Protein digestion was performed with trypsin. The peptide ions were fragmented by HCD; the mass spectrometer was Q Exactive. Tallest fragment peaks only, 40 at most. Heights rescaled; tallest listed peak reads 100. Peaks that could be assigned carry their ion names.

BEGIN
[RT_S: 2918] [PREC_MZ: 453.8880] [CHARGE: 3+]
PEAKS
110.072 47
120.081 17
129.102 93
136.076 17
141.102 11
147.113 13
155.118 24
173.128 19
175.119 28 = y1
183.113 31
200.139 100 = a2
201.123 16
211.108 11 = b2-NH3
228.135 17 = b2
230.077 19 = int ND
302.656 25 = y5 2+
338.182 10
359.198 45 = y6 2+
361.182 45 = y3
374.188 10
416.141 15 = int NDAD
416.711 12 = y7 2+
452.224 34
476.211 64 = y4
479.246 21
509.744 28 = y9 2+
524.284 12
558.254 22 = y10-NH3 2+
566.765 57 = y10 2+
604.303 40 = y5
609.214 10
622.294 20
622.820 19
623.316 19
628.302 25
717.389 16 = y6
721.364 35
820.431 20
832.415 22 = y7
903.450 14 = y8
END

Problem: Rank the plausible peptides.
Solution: {"NLNDADIKDGER": "99%"}

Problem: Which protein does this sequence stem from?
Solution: Coatomer subunit beta' (NEMVEDRAFT_v1g239070, A7RL77), residues 329 to 340.